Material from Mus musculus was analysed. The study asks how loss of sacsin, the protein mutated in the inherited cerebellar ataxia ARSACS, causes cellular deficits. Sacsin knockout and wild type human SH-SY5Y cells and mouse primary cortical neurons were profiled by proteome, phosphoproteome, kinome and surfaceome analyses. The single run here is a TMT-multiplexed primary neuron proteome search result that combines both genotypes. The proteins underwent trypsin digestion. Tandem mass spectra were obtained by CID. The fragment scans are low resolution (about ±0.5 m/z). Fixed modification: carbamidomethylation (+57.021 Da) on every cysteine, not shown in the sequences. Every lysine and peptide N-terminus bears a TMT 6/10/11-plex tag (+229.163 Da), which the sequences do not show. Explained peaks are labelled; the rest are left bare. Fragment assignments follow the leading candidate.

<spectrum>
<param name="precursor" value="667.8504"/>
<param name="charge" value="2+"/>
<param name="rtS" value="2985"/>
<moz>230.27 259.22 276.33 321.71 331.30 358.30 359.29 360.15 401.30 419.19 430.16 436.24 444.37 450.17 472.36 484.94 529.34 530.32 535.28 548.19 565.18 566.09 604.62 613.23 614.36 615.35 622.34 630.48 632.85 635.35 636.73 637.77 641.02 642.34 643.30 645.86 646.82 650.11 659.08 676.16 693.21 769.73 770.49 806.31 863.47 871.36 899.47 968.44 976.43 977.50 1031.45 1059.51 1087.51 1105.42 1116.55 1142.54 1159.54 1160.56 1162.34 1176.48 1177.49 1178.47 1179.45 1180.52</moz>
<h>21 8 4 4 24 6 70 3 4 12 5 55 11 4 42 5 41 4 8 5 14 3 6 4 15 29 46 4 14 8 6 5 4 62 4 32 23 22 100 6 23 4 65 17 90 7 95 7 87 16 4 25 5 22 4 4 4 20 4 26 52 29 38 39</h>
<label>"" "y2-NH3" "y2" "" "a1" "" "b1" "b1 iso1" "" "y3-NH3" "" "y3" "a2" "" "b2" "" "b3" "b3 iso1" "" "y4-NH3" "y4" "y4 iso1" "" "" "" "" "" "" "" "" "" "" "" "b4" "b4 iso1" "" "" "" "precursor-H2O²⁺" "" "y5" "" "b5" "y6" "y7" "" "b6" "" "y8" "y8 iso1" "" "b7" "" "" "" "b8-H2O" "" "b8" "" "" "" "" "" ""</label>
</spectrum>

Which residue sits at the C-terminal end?
Arginine, i.e. R.

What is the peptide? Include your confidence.
ELGIQECTR, probability 99%